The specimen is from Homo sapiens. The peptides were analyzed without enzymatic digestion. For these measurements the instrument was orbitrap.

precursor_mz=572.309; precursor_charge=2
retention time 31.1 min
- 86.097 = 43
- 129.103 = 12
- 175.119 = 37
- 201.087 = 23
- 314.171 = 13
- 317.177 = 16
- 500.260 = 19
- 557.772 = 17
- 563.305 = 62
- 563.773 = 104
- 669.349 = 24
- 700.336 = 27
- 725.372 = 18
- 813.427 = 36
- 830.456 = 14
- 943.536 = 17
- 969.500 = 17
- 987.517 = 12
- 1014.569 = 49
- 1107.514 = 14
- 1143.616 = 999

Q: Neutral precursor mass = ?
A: M = (m/z − 1.00728) × 2 = 1142.603 Da.

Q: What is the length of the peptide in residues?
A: Length: 9 residues.

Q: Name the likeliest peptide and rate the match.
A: EAILQERER
Probability: 99%

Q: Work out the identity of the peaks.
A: 175.119 y1; 830.456 y6; 943.536 y7; 1014.569 y8; 201.087 b2; 314.171 b3; 969.500 b8; 700.336 y5-NH3; 813.427 y6-NH3; 563.305 precursor-H2O(2+); 1143.616 precursor; 86.097 imm L/I

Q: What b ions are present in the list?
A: b2, b3 and b8.

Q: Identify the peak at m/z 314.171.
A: m/z: 314.171 | Ion: b3 | Description: the first 3 residues (EAI), charge 1+

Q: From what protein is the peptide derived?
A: Nuclear receptor coactivator 5 (NCOA5, Q9HCD5), residues 319 to 327.